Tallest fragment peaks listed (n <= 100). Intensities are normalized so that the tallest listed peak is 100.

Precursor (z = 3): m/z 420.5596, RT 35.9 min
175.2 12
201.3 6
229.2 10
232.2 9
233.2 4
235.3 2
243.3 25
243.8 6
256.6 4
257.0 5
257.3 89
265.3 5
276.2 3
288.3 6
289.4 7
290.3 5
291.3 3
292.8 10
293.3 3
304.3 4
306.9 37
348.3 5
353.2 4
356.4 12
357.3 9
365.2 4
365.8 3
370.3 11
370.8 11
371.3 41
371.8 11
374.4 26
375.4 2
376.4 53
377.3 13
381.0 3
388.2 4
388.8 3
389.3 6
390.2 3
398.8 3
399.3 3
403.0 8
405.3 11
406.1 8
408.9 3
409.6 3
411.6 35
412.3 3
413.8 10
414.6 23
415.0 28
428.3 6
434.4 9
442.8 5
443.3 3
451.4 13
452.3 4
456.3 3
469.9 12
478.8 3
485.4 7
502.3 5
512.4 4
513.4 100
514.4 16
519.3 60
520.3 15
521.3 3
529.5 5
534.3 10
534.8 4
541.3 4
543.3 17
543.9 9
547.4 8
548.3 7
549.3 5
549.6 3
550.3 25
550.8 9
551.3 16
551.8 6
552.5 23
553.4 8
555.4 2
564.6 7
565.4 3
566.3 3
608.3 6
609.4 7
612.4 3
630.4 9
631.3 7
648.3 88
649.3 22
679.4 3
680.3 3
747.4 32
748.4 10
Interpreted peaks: 175.2 (y1+), 304.3 (y2+), 405.3 (y3+), 519.3 (y4+), 648.3 (y5+), 747.4 (y6+), 374.4 (y6++), 376.4 (b1+), 513.4 (b2+), 257.3 (b2++), 612.4 (b3+), 306.9 (b3++), 371.3 (b4++), 543.3 (b7++), 630.4 (y5-H2O+), 469.9 (b6-H2O++), 348.3 (a1+), 485.4 (a2+), 377.3 (b1+ isotope), 514.4 (b2+ isotope), 520.3 (y4+ isotope), 649.3 (y5+ isotope), 748.4 (y6+ isotope)
Rank 1: (+304.21)-AHVENTER
Match probability: 99%
Chemical formula: C46[13C]7H87N15[15N]2O18
Calculated monoisotopic mass: 1258.6591 Da
Bond coverage: 7 of 7
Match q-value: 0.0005
Protein: Laminin subunit gamma-1 (LAMC1, P11047)
Position in protein: 1136-1143
Organism: Homo sapiens
Stretches of unproven order: none

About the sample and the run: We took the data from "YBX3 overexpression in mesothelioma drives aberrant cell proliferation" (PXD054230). Sample from Homo sapiens. The sample: material: cultured cells; extract: OOPS interface (RNA-bound proteins); mixed conditions: mesothelioma patient-derived cell lines 7T, 8T, 13T and healthy primary control cells. The digest was prepared with trypsin. How were the spectra acquired? On Orbitrap Fusion Lumos, using CID. Low-resolution MS/MS; allow 0.5 m/z on fragment masses.